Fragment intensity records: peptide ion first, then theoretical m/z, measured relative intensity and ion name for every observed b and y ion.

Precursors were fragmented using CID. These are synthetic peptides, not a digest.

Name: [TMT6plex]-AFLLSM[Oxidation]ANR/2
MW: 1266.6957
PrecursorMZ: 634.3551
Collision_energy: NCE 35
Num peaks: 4
561.360 50 b3
594.266 50 y5
674.444 100 b4
967.503 50 y8

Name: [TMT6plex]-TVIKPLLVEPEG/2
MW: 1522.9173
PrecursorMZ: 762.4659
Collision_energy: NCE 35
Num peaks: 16
302.135 49 y3
431.177 12 y4
530.246 4 y5
547.826 4 y10++
597.361 2 y11++
611.902 30 b9++
643.330 7 y6
660.429 7 b10++
671.465 37 b4
724.950 33 b11++
853.467 28 y8
881.602 8 b6
994.686 20 b7
1093.755 51 b8
1094.646 24 y10
1222.797 100 b9

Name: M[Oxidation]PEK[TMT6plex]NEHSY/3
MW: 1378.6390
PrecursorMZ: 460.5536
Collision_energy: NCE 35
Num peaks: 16
182.081 18 y1
245.095 14 b2
269.113 38 y2
325.132 5 y5++
366.202 27 b4++
374.138 6 b3
406.172 59 y3
423.223 15 b5++
487.744 12 b6++
503.761 35 y6++
535.215 18 y4
556.274 94 b7++
568.283 35 y7++
599.790 26 b8++
616.809 100 y8++
649.258 24 y5

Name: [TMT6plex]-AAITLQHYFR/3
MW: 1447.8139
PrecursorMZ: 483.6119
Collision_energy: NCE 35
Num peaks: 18
175.119 13 y1
301.207 7 b1
311.658 49 y4++
322.187 18 y2
372.244 35 b2
375.688 7 y5++
432.230 14 y6++
539.296 1 y8++
564.324 21 b8++
574.814 3 y9++
586.376 69 b4
622.310 100 y4
637.858 11 b9++
699.460 34 b5
750.368 34 y5
827.519 35 b6
863.452 6 y6
964.578 1 b7

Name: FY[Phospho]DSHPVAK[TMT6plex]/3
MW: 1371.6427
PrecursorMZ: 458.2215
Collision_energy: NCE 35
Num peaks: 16
273.694 2 y3++
322.221 100 y4++
365.615 10 b5++
376.276 19 y1
391.105 13 b2
414.142 16 b6++
434.266 30 y6++
447.313 88 y2
463.676 2 b7++
491.780 28 y7++
499.194 5 b8++
506.132 19 b3
546.381 14 y3
613.294 38 y8++
643.434 21 y4
730.223 44 b5

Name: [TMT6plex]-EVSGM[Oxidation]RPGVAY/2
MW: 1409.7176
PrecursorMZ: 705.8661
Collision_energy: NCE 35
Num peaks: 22
253.118 4 y2
331.685 22 y6++
359.213 100 b1
409.208 2 y4
453.239 55 b6++
458.281 62 b2
501.766 5 b7++
506.261 73 y5
526.763 4 y10++
530.276 8 b8++
545.313 32 b3
579.811 41 b9++
602.335 17 b4
615.329 80 b10++
662.362 21 y6
749.370 22 b5
809.397 3 y7
866.419 23 y8
905.471 36 b6
953.451 54 y9
1052.519 61 y10
1059.545 1 b8

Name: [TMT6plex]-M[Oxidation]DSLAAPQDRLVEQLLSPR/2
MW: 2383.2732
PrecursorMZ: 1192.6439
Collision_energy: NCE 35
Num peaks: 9
713.430 10 y6
947.031 100 y17++
1004.545 10 y18++
1054.625 5 y9
1057.062 5 b17++
1105.588 10 b18++
1174.561 43 b9
1210.727 24 y10
1671.857 10 b13

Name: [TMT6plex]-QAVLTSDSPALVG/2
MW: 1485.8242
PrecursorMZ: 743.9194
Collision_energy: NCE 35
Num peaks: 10
429.266 10 b2
456.282 20 y5
528.334 30 b3
543.314 10 y6
641.418 100 b4
658.341 20 y7
829.498 10 b6
944.525 20 b7
1031.557 30 b8
1199.647 20 b10

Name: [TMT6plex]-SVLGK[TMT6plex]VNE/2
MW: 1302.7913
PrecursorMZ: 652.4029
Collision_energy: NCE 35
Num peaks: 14
317.202 20 b1
388.229 9 y5++
416.271 27 b2
472.321 46 b5++
521.855 45 b6++
529.355 31 b3
578.876 100 b7++
586.376 11 b4
718.430 7 y4
775.451 50 y5
888.535 49 y6
943.634 3 b5
987.604 23 y7
1042.703 3 b6

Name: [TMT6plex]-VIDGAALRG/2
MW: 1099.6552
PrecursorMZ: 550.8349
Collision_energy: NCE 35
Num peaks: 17
232.140 1 y2
329.239 34 b1
330.177 5 y7++
345.224 3 y3
386.719 2 y8++
416.262 3 y4
442.323 19 b2
487.299 16 y5
513.319 30 b8++
544.320 100 y6
557.350 85 b3
614.371 4 b4
659.347 16 y7
685.408 19 b5
756.445 38 b6
772.431 36 y8
869.529 13 b7

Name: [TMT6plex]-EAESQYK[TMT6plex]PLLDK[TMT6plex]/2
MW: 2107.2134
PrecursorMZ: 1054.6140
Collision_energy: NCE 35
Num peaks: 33
359.213 9 b1
376.276 62 y1
430.250 7 b2
491.303 13 y2
559.292 20 b3
586.394 3 y6++
604.387 10 y3
646.325 7 b4
647.856 16 b7++
667.926 4 y7++
696.382 2 b8++
717.471 3 y4
731.955 2 y8++
752.924 11 b9++
774.383 22 b5
775.471 32 y9++
809.466 10 b10++
814.524 100 y5
839.993 4 y10++
866.980 52 b11++
875.511 40 y11++
937.446 21 b6
1171.781 21 y6
1294.704 81 b7
1334.845 13 y7
1391.757 3 b8
1462.903 3 y8
1504.841 10 b9
1549.935 14 y9
1617.925 10 b10
1678.978 3 y10
1732.952 55 b11
1750.015 6 y11